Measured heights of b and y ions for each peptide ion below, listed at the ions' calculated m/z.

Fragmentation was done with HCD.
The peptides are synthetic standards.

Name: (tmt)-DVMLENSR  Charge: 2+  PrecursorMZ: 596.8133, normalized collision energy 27
175.119 ... 470 [y1], 262.151 ... 120 [y2], 345.197 ... 779 [b1],
376.194 ... 999 [y3], 444.266 ... 300 [b2], 505.237 ... 80 [y4],
575.306 ... 679 [b3], 618.321 ... 170 [y5], 688.390 ... 599 [b4],
749.361 ... 280 [y6], 817.433 ... 929 [b5], 848.429 ... 509 [y7],
931.476 ... 240 [b6], 1018.508 ... 190 [b7]

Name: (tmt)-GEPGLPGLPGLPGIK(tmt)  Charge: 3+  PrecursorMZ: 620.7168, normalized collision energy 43
287.192 ... 60 [b1], 322.221 ... 180 [y4^2], 376.276 ... 410 [y1],
416.234 ... 470 [b2], 489.360 ... 140 [y2], 513.287 ... 30 [b3],
546.381 ... 390 [y3], 570.308 ... 490 [b4], 643.434 ... 999 [y4],
683.393 ... 659 [b5], 756.518 ... 30 [y5], 780.445 ... 30 [b6],
813.540 ... 40 [y6], 837.467 ... 370 [b7], 910.592 ... 90 [y7],
950.551 ... 120 [b8], 1104.625 ... 20 [b10]

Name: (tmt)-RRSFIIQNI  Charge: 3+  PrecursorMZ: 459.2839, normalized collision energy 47
132.102 ... 210 [y1], 193.639 ... 20 [b1^2], 246.145 ... 30 [y2],
271.690 ... 110 [b2^2], 315.206 ... 150 [b3^2], 386.271 ... 100 [b1],
388.740 ... 999 [b4^2], 445.282 ... 579 [b5^2], 501.824 ... 270 [b6^2],
565.853 ... 60 [b7^2], 600.372 ... 30 [y5], 622.875 ... 20 [b8^2],
629.404 ... 20 [b3], 776.473 ... 90 [b4], 889.557 ... 80 [b5],
1002.641 ... 20 [b6]

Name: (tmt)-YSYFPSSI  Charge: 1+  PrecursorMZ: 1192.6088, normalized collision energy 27
393.234 ... 120 [b1], 403.219 ... 90 [y4], 480.266 ... 150 [b2],
550.287 ... 50 [y5], 643.329 ... 380 [b3], 790.397 ... 999 [b4],
887.450 ... 20 [b5], 974.482 ... 70 [b6], 1061.514 ... 90 [b7]

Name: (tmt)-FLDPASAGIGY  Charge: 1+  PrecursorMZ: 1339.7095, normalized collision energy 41
239.103 ... 20 [y2], 377.239 ... 679 [b1], 490.323 ... 240 [b2],
605.350 ... 999 [b3], 702.402 ... 50 [b4], 773.440 ... 60 [b5],
860.472 ... 50 [b6], 931.509 ... 20 [b7], 988.530 ... 20 [b8]